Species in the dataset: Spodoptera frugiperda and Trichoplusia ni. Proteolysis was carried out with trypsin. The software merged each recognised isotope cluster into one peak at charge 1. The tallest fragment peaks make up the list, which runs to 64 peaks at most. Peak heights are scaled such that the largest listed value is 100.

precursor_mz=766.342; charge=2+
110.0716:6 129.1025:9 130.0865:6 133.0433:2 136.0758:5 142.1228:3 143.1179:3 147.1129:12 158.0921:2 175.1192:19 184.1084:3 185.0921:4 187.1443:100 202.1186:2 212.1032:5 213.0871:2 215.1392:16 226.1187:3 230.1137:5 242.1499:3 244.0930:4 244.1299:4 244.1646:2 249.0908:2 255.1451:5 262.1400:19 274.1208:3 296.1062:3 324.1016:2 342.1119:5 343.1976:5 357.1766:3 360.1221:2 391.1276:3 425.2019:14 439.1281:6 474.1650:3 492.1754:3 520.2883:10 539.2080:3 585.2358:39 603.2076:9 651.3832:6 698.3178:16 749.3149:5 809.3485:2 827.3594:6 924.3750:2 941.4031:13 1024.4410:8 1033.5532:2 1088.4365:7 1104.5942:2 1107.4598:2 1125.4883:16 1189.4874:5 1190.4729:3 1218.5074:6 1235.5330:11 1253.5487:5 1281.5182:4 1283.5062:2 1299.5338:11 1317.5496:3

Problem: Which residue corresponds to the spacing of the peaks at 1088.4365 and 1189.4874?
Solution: The gap equals 101.0509 and corresponds to threonine (T), which has a residue mass of 101.0477.

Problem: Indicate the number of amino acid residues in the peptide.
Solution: 12 residues.

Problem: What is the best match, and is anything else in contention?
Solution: TIQTM[Oxidation]NEIC[Carbamidomethyl]YDK (high, 99%)

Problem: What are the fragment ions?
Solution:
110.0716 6 ?
129.1025 9 y1-18
130.0865 6 y1-17
133.0433 2 Imm-C(cam)
136.0758 5 Imm-Y
142.1228 3 ?
143.1179 3 ?
147.1129 12 y1
158.0921 2 ?
175.1192 19 ?
184.1084 3 ?
185.0921 4 ?
187.1443 100 a2
202.1186 2 int QT-28
212.1032 5 int QT-18
213.0871 2 ?
215.1392 16 b2
226.1187 3 ?
230.1137 5 int QT
242.1499 3 int IQ
244.0930 4 int NE
244.1299 4 y2-18
244.1646 2 ?
249.0908 2 int TM[Oxidation]
255.1451 5 ?
262.1400 19 y2
274.1208 3 int IC[Carbamidomethyl]
296.1062 3 int C[Carbamidomethyl]Y-28
324.1016 2 int C[Carbamidomethyl]Y
342.1119 5 ?
343.1976 5 b3
357.1766 3 int NEI
360.1221 2 ?
391.1276 3 int M[Oxidation]NE
425.2019 14 y3
439.1281 6 int C[Carbamidomethyl]YD
474.1650 3 ?
492.1754 3 int TM[Oxidation]NE
520.2883 10 ?
539.2080 3 ?
585.2358 39 y4
603.2076 9 ?
651.3832 6 ?
698.3178 16 y5
749.3149 5 ?
809.3485 2 y6-18
827.3594 6 y6
924.3750 2 y7-17
941.4031 13 y7
1024.4410 8 y8-64
1033.5532 2 ?
1088.4365 7 y8
1104.5942 2 ?
1107.4598 2 ?
1125.4883 16 y9-64
1189.4874 5 y9
1190.4729 3 ?
1218.5074 6 ?
1235.5330 11 ?
1253.5487 5 y10-64
1281.5182 4 ?
1283.5062 2 ?
1299.5338 11 y10-18
1317.5496 3 y10